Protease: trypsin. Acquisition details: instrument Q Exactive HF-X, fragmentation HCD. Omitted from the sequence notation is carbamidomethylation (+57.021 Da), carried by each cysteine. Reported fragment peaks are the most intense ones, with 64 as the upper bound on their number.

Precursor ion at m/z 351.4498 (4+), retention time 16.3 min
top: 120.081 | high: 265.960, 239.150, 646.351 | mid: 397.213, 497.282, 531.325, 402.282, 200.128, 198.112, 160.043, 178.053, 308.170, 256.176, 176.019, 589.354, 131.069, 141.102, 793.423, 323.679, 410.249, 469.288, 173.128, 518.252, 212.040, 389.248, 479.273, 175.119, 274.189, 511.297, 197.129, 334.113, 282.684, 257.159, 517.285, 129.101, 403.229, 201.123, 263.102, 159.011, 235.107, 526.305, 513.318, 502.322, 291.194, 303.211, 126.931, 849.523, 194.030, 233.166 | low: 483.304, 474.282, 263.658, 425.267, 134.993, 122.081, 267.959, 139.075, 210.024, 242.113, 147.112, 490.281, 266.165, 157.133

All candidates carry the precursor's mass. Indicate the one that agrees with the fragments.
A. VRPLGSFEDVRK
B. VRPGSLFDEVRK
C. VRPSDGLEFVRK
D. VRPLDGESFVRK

Select B (VRPGSLFDEVRK).

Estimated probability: 99%
Ions assigned: 120.081 (b2-NH3++), 239.150 (b2-NH3), 646.351 (y5), 397.213 (y6++), 497.282 (b5), 531.325 (y4), 402.282 (y3), 256.176 (b2), 793.423 (y6), 323.679 (y5++), 410.249 (b4), 469.288 (a5), 173.128 (int SL-CO), 479.273 (b5-H2O), 257.159 (y4-H2O++), 129.101 (y1-H2O), 201.123 (int SL), 263.102 (int FD), 235.107 (int FD-CO), 513.318 (y4-H2O), 303.211 (y2), 242.113 (int PGS), 147.112 (y1), 266.165 (y4++)